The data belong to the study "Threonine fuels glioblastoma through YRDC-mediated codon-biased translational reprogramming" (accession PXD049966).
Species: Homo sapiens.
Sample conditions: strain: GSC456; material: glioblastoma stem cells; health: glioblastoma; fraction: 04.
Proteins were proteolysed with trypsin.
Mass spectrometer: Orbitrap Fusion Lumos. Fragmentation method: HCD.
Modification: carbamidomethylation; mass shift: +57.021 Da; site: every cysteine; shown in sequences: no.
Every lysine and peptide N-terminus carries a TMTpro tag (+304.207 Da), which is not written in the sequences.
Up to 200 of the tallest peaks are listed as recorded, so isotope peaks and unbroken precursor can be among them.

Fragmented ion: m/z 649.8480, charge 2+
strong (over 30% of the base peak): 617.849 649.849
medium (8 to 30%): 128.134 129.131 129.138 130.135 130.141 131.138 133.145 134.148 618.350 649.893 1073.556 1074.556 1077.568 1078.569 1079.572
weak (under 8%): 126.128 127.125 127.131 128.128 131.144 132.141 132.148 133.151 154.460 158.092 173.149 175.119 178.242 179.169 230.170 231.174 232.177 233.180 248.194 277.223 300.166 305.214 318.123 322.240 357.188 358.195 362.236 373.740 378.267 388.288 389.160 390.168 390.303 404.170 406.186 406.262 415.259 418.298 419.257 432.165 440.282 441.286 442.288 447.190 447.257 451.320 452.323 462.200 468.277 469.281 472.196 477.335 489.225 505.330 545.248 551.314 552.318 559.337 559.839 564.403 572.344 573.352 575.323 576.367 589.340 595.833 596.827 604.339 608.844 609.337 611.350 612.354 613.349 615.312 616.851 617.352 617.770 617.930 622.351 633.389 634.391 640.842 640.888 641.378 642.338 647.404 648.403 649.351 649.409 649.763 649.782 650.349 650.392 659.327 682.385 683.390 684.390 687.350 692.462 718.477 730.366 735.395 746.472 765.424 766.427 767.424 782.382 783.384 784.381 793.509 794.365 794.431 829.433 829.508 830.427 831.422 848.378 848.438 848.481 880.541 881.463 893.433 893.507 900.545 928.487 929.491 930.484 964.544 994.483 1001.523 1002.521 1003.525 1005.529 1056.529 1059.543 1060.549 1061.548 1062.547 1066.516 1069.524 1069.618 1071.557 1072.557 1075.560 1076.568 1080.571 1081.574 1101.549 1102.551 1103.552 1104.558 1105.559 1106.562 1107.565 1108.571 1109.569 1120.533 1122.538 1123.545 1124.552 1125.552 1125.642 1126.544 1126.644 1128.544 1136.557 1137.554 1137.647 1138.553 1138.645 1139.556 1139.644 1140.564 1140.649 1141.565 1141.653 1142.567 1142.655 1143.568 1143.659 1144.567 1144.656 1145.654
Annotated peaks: 617.849 is precursor-64^2 | 649.849 is precursor^2 | 133.145 is reporter | 130.135 is reporter | 129.131 is reporter | 134.148 is reporter | 618.350 is precursor-64^2+i | 129.138 is reporter | 128.134 is reporter | 131.138 is reporter | 130.141 is reporter | 132.148 is reporter | 127.125 is reporter | 132.141 is reporter | 133.151 is reporter | 128.128 is reporter | 131.144 is reporter | 650.349 is precursor^2+i | 127.131 is reporter | 126.128 is reporter | 718.477 is a5 | 647.404 is b4 | 746.472 is b5 | 305.214 is whole tag | 406.262 is b1 | 576.367 is b3 | 640.842 is precursor-18^2 | 505.330 is b2 | 829.433 is y8-64 | 318.123 is y2-17 | 175.119 is y1 | 730.366 is y7-64 | 893.507 is b6 | 829.508 is b6-64 | 406.186 is y3 | 477.335 is a2 | 389.160 is y3-17 | 893.433 is y8 | 659.327 is y6-64 | 794.365 is y7 | 900.545 is b7-64 | 964.544 is b7 | 378.267 is a1 | 648.403 is b4+i | 158.092 is y1-17 | 489.225 is y4-64
Plausible peptides:
- TVAAVM[+15.9949]ACR (prob. 0.90)
Modifications: oxidation on M6
Chemical formula: C47[13C]7H96N14[15N]2O16S2
Precursor error: +0.6 ppm
Backbone bonds with an ion: 8 of 8
Neutral mass: 1297.681 Da
Order not shown by the fragments: none